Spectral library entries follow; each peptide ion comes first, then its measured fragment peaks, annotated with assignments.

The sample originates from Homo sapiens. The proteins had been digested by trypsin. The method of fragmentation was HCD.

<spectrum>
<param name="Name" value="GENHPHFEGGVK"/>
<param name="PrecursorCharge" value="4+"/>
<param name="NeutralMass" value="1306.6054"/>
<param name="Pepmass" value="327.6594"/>
<mz>672.284 636.336 597.254 539.309 538.307 494.208 489.268 471.258 435.727 396.183 387.203 363.135 360.225 331.199 322.649 318.657 311.166 303.203 290.159 285.133 252.109 249.122 246.181 235.119 235.083 207.125 187.072 174.992 166.061 159.077 147.113 141.066 136.076 130.086 129.102 124.040 120.081 115.087 110.072 102.055</mz>
<intensity>8 14 10 25 11 7 11 11 14 7 12 7 27 6 9 11 9 7 7 15 14 8 15 25 13 15 8 10 8 24 57 26 19 54 65 9 100 7 45 23</intensity>
<ann>"b6" "y6" "" "" "" "b9-H2O 2+" "y5" "y5-H2O" "y8 2+" "" "y7 2+" "" "y4" "" "" "" "" "y3" "" "HF internal" "NH internal" "" "y2" "HP internal" "" "HP-CO internal" "b2" "" "" "a2" "y1" "" "" "y1-NH3" "y1-H2O" "" "imm F" "" "imm H" "imm E"</ann>
</spectrum>
Posterior probability: 0.99

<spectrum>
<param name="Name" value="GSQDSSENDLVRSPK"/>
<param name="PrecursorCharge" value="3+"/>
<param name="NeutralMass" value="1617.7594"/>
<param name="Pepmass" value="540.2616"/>
<mz>964.474 946.465 928.523 867.421 778.373 766.373 737.861 729.348 728.856 699.453 673.831 664.824 661.352 616.318 586.368 572.802 534.257 529.287 528.582 487.299 486.240 482.741 464.765 350.229 244.166 244.093 211.144 201.124 199.108 183.150 173.129 171.113 147.113 145.061 133.061 130.086 129.102 127.050 117.066 101.071</mz>
<intensity>16 8 7 30 17 19 17 38 9 9 72 9 15 48 11 26 10 16 9 11 25 100 16 8 10 7 10 7 10 11 22 9 16 16 12 7 15 8 14 27</intensity>
<ann>"" "" "y8" "" "" "" "y13 2+" "y13-NH3 2+" "y13-H2O 2+" "y6" "y12 2+" "y12-H2O 2+" "" "y11 2+" "y5" "y10 2+" "precursor-H2O 3+" "y9 2+" "" "y4" "" "" "y8 2+" "y6 2+" "y2" "QD internal" "" "" "" "" "" "" "y1" "b2" "" "y1-NH3" "y1-H2O" "b2-H2O" "a2" "imm Q"</ann>
</spectrum>
Posterior probability: 0.99